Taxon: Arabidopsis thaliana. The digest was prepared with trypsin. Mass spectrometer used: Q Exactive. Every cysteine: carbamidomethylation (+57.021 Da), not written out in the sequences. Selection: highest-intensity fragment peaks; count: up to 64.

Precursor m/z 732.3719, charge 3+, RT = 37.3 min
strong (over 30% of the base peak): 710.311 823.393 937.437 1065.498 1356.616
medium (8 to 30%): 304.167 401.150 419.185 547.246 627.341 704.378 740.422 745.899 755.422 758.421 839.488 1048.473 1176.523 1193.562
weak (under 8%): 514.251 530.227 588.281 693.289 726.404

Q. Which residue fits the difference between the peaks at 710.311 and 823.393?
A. Subtraction gives 113.082, which matches the residue mass of leucine or isoleucine (L/I) (113.084).

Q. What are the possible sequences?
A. LVLLGDEVYQQNIYQDER
Estimated probability: 99%

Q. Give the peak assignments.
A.
* 304.167 = y2
* 419.185 = y3
* 530.227 = y4-NH3
* 547.246 = y4
* 588.281 = y9-H2O++
* 693.289 = y5-NH3
* 710.311 = y5
* 740.422 = b7
* 823.393 = y6
* 839.488 = b8
* 937.437 = y7
* 1048.473 = y8-NH3
* 1065.498 = y8
* 1176.523 = y9-NH3
* 1193.562 = y9
* 1356.616 = y10

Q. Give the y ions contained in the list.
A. y2, y3, y4, y5, y6, y7, y8, y9 and y10.

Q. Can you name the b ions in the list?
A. b7 and b8.

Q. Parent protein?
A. Glutamate--glyoxylate aminotransferase 1 (GGAT1, Q9LR30), residues 244 to 261 (other genes whose proteins hold it: 3).